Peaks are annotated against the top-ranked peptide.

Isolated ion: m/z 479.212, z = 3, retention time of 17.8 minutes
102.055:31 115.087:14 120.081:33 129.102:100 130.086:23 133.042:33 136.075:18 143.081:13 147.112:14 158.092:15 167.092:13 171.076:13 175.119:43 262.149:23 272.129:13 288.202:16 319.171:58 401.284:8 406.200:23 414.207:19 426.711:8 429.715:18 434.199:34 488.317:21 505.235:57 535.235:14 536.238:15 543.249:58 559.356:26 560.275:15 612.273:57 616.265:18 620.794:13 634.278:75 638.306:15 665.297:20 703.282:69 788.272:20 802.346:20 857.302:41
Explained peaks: 175.119: y1+ | 319.171: y3+ | 434.199: y4+ | 505.235: y5+ | 634.278: y6+ | 414.207: b3+ | 543.249: b4+ | 272.129: b4++ | 703.282: b5+ | 802.346: b6+ | 158.092: y1-NH3+ | 616.265: y6-H2O+ | 102.055: immonium E | 133.042: immonium C(cam)
Proposed sequence: (cam)-REAEC(cam)VEADSGR, moderate, 65%; else RE(cam)AEC(cam)VEADSGR, very low, 5%
Neutral mass: 1434.614 Da

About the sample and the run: The sample comes from Homo sapiens. The peptides come from proteins digested with trypsin. Instrument: Q Exactive (fragmentation by HCD).